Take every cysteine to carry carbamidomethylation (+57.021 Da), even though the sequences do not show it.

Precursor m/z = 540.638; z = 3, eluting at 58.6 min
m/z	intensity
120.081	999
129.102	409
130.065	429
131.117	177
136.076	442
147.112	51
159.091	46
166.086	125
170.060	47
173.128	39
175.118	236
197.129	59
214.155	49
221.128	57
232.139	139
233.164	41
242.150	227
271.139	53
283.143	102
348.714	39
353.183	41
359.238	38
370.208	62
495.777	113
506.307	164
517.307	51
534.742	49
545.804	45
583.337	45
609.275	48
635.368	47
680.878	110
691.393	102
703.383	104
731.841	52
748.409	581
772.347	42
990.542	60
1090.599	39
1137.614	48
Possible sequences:
1. LQQLFK[GG]GGQFAIR, near certain, 99%
Explained intensity: 49% | Bonds covered: 9 of 12 | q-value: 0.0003 | Protein: Mitochondrial import receptor subunit TOM7 homolog (Tomm7, Q9D173) | Location: 12-24 | Measured neutral mass: 1618.892 Da | Stretches of unproven order: L1-Q2, G8-Q9, A11-I12
Ions assigned: {"imm. F": 120.08, "y1+": 175.12, "a2+": 214.16, "b2+": 242.15, "b3-NH3+": 353.18, "y3+": 359.24, "b3+": 370.21, "y8++": 495.78, "y4+": 506.31, "y6+": 691.39, "y7+": 748.41, "y8+": 990.54, "y9+": 1137.61}

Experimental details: Taxon: Mus musculus. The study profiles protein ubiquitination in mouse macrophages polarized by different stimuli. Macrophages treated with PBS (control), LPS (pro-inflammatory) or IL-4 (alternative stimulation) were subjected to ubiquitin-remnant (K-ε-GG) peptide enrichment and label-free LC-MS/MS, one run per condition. The enzyme used for digestion was trypsin. Instrument: Q Exactive, HCD.